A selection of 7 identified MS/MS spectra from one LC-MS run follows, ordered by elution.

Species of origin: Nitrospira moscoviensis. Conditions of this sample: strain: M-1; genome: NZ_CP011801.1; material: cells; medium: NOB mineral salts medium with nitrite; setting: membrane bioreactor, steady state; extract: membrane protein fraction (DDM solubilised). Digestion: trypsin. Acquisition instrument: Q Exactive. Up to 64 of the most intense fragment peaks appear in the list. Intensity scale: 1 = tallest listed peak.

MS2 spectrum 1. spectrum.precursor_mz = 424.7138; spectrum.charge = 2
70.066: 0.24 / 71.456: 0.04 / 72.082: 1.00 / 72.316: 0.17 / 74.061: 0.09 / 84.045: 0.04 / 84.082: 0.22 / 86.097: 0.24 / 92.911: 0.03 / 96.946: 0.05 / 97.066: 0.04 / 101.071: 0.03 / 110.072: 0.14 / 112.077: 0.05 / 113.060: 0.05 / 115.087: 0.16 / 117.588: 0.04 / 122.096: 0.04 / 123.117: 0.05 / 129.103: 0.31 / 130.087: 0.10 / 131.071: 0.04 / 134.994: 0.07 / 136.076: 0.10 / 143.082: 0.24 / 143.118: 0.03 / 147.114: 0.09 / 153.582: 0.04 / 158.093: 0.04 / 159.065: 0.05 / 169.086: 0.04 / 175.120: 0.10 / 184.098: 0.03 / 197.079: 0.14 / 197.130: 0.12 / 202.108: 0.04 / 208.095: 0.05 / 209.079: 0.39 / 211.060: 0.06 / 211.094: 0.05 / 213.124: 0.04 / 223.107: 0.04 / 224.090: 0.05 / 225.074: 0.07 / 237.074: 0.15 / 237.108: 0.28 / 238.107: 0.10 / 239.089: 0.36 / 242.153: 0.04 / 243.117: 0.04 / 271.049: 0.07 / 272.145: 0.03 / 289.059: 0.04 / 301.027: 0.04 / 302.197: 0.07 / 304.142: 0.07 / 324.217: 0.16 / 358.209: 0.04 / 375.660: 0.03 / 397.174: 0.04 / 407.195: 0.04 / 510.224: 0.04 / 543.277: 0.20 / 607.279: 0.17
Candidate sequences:
  AAVPSM(ox)EK, 0.95
Precursor error: +2.5 ppm
Assigned peaks:
70.07 → imm(P)
72.08 → imm(V)
84.05 → imm(E-H2O)
84.08 → imm(K-NH3)
115.09 → a2
129.10 → y1-H2O
130.09 → y1-NH3
143.08 → b2
147.11 → y1
242.15 → b3
272.15 → y5-CH4SO 2+
304.14 → y5 2+
510.22 → y4
543.28 → y5-CH4SO
607.28 → y5

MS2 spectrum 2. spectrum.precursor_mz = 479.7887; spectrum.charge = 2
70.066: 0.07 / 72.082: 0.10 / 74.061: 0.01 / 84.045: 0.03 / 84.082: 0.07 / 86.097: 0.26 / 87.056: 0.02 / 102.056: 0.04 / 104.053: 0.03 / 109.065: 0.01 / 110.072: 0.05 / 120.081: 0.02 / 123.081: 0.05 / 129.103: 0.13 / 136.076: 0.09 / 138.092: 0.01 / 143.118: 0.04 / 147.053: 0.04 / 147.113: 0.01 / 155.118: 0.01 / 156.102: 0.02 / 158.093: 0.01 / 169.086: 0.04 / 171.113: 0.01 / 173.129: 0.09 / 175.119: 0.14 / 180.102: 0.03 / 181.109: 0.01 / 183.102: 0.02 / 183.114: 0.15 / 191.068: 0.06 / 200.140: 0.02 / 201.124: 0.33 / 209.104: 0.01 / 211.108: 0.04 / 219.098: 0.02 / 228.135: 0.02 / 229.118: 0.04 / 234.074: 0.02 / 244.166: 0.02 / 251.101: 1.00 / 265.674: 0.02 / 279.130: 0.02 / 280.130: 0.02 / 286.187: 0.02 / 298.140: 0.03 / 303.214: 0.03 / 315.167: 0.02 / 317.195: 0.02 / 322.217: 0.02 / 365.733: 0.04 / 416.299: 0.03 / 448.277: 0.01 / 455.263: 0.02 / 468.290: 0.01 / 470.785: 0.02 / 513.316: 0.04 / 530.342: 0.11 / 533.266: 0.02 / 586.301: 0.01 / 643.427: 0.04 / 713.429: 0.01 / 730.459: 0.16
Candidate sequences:
  EVSLNIKR, 0.99
Precursor error: +2.2 ppm
Assigned peaks:
72.08 → imm(V)
84.05 → imm(E-H2O)
84.08 → imm(K-NH3)
86.10 → imm(L/I)
87.06 → imm(N)
102.06 → a1
158.09 → y1-NH3
175.12 → y1
201.12 → a2
211.11 → b2-H2O
229.12 → b2
265.67 → y4 2+
286.19 → y2-NH3
298.14 → b3-H2O
303.21 → y2
315.17 → SLN internal
322.22 → y5 2+
365.73 → y6 2+
416.30 → y3
470.79 → precursor-H2O 2+
513.32 → y4-NH3
530.34 → y4
643.43 → y5
713.43 → y6-NH3
730.46 → y6

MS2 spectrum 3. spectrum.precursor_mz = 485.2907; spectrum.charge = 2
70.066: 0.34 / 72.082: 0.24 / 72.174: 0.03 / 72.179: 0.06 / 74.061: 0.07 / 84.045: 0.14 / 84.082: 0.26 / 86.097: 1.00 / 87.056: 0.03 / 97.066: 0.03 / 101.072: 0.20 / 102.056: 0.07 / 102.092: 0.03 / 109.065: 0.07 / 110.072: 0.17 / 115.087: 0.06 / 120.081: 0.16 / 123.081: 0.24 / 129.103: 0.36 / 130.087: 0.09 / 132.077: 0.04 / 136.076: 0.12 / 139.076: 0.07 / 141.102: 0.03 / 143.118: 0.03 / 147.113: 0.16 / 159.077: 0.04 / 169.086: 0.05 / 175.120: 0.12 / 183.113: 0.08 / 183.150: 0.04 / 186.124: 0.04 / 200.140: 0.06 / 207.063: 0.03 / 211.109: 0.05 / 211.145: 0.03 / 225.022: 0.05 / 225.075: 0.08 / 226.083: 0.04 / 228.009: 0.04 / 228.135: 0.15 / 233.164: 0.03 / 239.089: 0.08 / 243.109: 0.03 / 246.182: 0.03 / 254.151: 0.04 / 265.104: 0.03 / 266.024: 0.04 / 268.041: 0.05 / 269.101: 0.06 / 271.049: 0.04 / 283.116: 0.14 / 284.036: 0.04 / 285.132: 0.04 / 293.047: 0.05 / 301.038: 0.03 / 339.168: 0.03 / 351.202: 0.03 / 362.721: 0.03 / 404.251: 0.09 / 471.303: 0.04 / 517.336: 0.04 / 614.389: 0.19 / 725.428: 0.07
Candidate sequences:
  LNQPLGTVK, 0.99
Precursor error: +1.4 ppm
Assigned peaks:
70.07 → imm(P)
72.08 → imm(V)
74.06 → imm(T)
84.05 → imm(Q-NH3)
84.08 → imm(K-NH3)
86.10 → imm(L/I)
87.06 → imm(N)
101.07 → imm(Q)
129.10 → y1-H2O
130.09 → y1-NH3
147.11 → y1
159.08 → GT internal
183.15 → PL-CO internal
200.14 → a2
211.11 → b2-NH3
211.15 → PL internal
228.14 → b2
243.11 → NQ internal
246.18 → y2
339.17 → b3-NH3
362.72 → y7-H2O 2+
404.25 → y4
517.34 → y5
614.39 → y6
725.43 → y7-NH3

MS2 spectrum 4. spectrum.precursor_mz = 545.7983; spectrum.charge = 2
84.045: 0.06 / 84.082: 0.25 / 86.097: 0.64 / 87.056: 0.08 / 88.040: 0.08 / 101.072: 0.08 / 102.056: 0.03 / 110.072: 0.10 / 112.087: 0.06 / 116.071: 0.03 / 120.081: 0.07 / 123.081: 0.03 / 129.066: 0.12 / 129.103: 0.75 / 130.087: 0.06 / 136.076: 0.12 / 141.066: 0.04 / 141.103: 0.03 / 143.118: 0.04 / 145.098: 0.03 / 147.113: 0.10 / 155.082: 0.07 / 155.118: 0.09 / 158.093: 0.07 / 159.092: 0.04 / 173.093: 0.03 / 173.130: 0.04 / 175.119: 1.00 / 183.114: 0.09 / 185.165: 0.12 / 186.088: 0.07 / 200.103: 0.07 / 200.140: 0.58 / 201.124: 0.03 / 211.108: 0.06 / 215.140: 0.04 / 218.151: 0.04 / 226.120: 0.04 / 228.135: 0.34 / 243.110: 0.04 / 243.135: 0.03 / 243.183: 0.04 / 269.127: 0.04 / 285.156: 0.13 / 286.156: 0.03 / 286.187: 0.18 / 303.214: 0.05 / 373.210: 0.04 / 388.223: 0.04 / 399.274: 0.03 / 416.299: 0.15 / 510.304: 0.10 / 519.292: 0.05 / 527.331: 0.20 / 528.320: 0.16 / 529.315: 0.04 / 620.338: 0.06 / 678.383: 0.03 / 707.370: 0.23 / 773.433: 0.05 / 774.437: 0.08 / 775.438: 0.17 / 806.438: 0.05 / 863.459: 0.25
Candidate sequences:
  NLGVSTGSLSR, 0.99
Precursor error: +3.9 ppm
Assigned peaks:
86.10 → imm(L/I)
87.06 → a1
112.09 → imm(R-NH3)
158.09 → y1-NH3
173.13 → SL-CO internal
175.12 → y1
183.11 → SL-H2O internal
200.14 → a2
201.12 → SL internal
211.11 → b2-NH3
228.14 → b2
285.16 → b3
519.29 → y5
620.34 → y6
707.37 → y7
806.44 → y8
863.46 → y9

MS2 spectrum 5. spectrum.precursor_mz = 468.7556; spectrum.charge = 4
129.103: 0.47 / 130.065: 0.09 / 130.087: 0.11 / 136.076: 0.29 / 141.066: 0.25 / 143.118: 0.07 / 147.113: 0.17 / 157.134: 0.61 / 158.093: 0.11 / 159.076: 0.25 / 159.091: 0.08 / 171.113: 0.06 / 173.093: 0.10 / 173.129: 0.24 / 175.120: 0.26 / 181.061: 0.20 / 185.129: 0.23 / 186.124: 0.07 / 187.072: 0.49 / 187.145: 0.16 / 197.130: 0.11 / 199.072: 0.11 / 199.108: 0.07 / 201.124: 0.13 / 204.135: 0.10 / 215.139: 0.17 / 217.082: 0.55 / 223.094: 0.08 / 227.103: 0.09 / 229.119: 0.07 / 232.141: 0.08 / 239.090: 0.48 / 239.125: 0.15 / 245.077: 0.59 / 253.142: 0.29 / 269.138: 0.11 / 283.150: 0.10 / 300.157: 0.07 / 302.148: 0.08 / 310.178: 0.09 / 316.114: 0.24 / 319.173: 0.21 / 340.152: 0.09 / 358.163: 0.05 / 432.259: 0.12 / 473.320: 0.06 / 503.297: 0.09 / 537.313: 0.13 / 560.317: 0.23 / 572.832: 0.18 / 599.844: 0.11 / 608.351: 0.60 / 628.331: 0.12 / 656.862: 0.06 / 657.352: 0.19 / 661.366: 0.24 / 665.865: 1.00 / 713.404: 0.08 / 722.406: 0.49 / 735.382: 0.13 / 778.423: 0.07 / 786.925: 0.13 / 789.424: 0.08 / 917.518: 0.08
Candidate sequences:
  LADELDAARKQTGALSGR, 0.99
Precursor error: +3.8 ppm
Assigned peaks:
141.07 → TG-H2O internal
157.13 → a2
158.09 → y1-NH3
159.08 → TG internal
173.13 → LS-CO internal
175.12 → y1
185.13 → b2
187.07 → AD internal
201.12 → LS internal
217.08 → DE-CO internal
229.12 → LD internal
232.14 → y2
245.08 → DE internal
300.16 → b3
302.15 → y3-NH3
316.11 → ADE internal
319.17 → y3
340.15 → DEL-H2O internal
358.16 → DEL internal
432.26 → y4
503.30 → y5
537.31 → y10 2+
560.32 → y6
572.83 → y11 2+
599.84 → y12-NH3 2+
608.35 → y12 2+
656.86 → y13-H2O 2+
657.35 → y13-NH3 2+
661.37 → y7
665.87 → y13 2+
713.40 → y14-H2O 2+
722.41 → y14 2+
786.93 → y15 2+
789.42 → y8
917.52 → y9

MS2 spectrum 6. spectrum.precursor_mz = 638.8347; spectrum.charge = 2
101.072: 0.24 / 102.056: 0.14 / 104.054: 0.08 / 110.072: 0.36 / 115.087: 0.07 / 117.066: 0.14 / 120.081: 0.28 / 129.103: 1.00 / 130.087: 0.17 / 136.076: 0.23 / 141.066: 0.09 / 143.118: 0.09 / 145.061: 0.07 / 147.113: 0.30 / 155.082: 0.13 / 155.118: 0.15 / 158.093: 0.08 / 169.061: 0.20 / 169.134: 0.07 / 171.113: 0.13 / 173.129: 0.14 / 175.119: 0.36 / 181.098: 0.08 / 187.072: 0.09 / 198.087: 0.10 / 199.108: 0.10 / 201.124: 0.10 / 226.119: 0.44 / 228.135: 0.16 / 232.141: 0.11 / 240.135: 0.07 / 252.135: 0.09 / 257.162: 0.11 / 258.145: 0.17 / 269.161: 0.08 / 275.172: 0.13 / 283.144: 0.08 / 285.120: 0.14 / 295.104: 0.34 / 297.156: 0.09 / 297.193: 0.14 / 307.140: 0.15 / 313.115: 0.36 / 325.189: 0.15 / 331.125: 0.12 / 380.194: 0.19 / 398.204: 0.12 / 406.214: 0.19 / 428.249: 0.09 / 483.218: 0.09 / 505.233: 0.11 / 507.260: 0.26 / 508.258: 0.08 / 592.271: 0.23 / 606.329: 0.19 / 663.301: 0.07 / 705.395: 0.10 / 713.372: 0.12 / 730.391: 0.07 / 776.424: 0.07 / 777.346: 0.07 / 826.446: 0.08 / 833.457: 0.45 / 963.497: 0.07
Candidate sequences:
  EGGSIGAVVTMQK, 0.99
Precursor error: +4.4 ppm
Assigned peaks:
101.07 → imm(Q)
102.06 → a1
104.05 → imm(M)
129.10 → y1-H2O
130.09 → y1-NH3
147.11 → y1
169.06 → b2-H2O
187.07 → b2
228.14 → GAV internal
257.16 → y2-H2O
258.15 → y2-NH3
275.17 → y2
313.12 → b4-H2O
331.13 → b4
406.21 → y3
483.22 → b6-H2O
507.26 → y4
606.33 → y5
705.40 → y6
833.46 → y8
Likely interfering peptide: AAPGAVPTAPDGMNASGSEGR [z=3] - y1 175.12, y2 232.14, b3 240.14, b4 297.16, y6 592.27, y8 777.35

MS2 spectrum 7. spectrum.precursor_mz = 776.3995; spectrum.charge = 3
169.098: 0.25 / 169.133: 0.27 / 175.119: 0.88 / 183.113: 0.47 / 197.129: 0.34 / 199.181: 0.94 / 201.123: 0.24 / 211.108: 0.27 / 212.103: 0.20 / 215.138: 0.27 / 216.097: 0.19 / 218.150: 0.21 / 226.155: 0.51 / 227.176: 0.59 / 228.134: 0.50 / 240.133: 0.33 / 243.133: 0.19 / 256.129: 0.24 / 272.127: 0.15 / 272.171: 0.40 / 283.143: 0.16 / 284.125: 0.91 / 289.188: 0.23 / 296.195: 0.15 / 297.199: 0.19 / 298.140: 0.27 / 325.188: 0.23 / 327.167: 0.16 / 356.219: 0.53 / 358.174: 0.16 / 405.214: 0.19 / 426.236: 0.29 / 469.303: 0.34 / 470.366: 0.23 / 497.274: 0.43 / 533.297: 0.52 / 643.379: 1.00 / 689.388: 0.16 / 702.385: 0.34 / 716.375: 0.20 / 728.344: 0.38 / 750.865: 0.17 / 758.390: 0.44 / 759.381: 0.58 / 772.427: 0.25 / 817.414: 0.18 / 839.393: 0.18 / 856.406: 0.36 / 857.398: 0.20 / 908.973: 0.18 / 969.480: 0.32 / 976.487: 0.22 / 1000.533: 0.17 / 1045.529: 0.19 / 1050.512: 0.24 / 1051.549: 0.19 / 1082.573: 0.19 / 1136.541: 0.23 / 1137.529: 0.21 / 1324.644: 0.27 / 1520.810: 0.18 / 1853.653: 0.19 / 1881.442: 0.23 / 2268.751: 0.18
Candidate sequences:
  INPGEPAEKDLYDLEPKEAAK, 0.90
Precursor error: +3.2 ppm
Assigned peaks:
201.12 → y2-NH3
211.11 → b2-NH3
218.15 → y2
228.13 → b2
289.19 → y3
325.19 → b3
643.38 → y6
772.43 → y7
908.97 → y16 2+
1000.53 → y9